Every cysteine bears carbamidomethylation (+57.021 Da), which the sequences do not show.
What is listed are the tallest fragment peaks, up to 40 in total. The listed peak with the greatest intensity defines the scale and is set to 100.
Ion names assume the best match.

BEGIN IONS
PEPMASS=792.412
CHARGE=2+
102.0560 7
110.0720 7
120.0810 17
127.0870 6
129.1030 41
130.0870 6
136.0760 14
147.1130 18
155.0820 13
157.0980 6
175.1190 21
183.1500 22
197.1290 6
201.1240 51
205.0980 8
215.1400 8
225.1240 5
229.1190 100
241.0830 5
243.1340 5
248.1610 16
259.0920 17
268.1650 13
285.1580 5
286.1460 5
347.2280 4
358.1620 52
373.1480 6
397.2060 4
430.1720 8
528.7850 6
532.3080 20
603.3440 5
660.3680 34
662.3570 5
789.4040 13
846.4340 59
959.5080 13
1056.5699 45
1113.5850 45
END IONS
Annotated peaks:
| m/z | ion |
|---|---|
| 147.1130 | y1 +K |
| 248.1610 | y2 +T |
| 347.2280 | y3 +V |
| 532.3080 | y6 +GGA |
| 603.3440 | y7 +A |
| 660.3680 | y8 +G |
| 789.4040 | y9 +E |
| 846.4340 | y10 +G |
| 959.5080 | y11 +L |
| 1056.5699 | y12 +P |
| 528.7850 | y12++ |
| 1113.5850 | y13 +G |
| 229.1190 | b2 +VE |
| 358.1620 | b3 +E |
| 129.1030 | y1-H2O |
| 130.0870 | y1-NH3 |
| 201.1240 | a2 |
| 127.0870 | int(GP-CO) |
| 155.0820 | int(GP) |
| 215.1400 | int(EL-CO) |
| 225.1240 | int(EL-H2O) |
| 241.0830 | int(EE-H2O) |
| 243.1340 | int(EL) |
| 259.0920 | int(EE) |
| 268.1650 | int(LGP) |
| 285.1580 | int(GGAV) |
| 397.2060 | int(ELGP) |
| 102.0560 | Imm-E |
Leading candidate: VEELGPLGEGAGGAVTK
Confidence: 90%
Alternative assignments: none found
Modifications: none
Chemical formula: C68H114N18O25
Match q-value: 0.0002
Species: Neurospora crassa
Measured neutral mass: 1582.809 Da
Order not fixed by the main ion series: V1-E2, G12-A14

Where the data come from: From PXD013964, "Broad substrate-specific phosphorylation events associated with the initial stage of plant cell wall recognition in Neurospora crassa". The sample is from Neurospora crassa. The sample: strain: FGSC 2489; genotype: wild type; medium: Vogel's salts, pre-grown on 2% sucrose; treatment: D-xylose; dose: 2 mM; time: 2 minute. Cleavage enzyme: trypsin. The peptides were measured on Q Exactive.